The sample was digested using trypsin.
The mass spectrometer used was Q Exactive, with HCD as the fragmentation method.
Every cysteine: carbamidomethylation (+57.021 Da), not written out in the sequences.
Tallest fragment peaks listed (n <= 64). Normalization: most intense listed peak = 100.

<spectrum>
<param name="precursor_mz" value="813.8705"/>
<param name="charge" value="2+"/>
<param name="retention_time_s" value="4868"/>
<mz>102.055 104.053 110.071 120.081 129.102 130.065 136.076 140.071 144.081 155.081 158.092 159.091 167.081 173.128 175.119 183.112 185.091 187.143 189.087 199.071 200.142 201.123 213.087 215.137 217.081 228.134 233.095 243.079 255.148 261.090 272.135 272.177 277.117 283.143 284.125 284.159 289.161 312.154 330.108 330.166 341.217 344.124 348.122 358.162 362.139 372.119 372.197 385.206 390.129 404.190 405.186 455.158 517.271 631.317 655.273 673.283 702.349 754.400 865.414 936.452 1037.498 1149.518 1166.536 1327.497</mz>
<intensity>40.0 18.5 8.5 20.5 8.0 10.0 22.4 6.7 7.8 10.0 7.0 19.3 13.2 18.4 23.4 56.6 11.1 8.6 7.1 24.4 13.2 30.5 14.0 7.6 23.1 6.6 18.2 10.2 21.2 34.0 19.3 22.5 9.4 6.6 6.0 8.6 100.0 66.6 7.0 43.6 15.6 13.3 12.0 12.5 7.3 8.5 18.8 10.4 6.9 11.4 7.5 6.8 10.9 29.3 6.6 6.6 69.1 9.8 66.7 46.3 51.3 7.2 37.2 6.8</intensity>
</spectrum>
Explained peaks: 289.161 is y_2 | 702.349 is y_6 | 865.414 is y_7 | 312.154 is b_3-H2O | 183.112 is b_2-H2O | 1037.498 is y_9 | 936.452 is y_8 | 330.166 is b_3 | 102.055 is immonium E | 1166.536 is y_10 | 261.090 is int. EM | 201.123 is b_2 | 631.317 is y_5 | 199.071 is int. SE-H2O | 175.119 is y_1 | 217.081 is int. SE | 136.076 is immonium Y | 272.135 is y_2-NH3 | 104.053 is immonium M | 173.128 is a_2 | 233.095 is int. EM-CO | 344.124 is int. MET-H2O | 348.122 is int. SEM | 404.190 is y_3 | 517.271 is y_4 | 243.079 is int. EM-H2O | 372.119 is int. EME-H2O | 362.139 is int. MET | 1149.518 is y_10-NH3 | 189.087 is int. SE-CO | 158.092 is y_1-NH3 | 390.129 is int. EME | 228.134 is int. NL | 673.283 is b_6-H2O
What it could be:
  LSEMETAYANLDNR - 99%
Modifications: none | Chemical formula: C67H107N19O26S | Calculated monoisotopic mass: 1625.7355 Da | Precursor mass error: -5.6 ppm | Share of listed intensity explained: 74% | Bonds covered: 12 of 13 | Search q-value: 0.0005 | Observed mass: 1625.726 Da | Order not shown by the fragments: L1-S2